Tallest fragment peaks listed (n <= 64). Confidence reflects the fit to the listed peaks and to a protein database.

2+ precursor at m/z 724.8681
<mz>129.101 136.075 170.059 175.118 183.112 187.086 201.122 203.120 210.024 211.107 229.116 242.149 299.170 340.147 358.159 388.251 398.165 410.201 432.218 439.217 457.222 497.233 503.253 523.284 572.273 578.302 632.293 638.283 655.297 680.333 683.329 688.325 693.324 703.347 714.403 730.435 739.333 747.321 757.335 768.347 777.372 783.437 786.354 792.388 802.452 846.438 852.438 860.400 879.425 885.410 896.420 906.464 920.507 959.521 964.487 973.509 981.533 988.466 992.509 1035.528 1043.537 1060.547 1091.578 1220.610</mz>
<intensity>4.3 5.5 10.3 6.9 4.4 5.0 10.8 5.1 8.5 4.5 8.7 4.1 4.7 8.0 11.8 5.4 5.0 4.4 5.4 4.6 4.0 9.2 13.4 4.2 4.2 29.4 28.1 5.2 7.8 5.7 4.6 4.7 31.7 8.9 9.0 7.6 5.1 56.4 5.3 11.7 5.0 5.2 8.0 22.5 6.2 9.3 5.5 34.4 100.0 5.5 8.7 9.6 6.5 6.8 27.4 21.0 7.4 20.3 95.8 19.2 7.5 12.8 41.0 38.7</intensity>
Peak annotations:
y1	175.118
a2	201.122
b2-H2O	211.107
b2	229.116
b3-H2O	340.147
b3	358.159
b4-H2O	439.217
b4	457.222
y5	578.302
y6	693.324
y7	792.388
y8	879.425
y9	992.509
y10	1091.578
y11	1220.610
Ranked matches: {"EVEVLSVDAFQGR": "99%"}
Bond coverage: 8 of 12
Protein match: Upf1 domain-containing protein (PPAR00522_LOCUS6496, A0A7S0YDA7)
Neutral mass: 1447.722 Da

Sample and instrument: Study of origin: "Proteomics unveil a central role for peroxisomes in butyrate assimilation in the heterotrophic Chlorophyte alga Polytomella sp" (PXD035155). The biological source of the sample is Polytomella sp. SAG 198.80. The proteins were cleaved with trypsin. The peptides were measured on Q Exactive HF.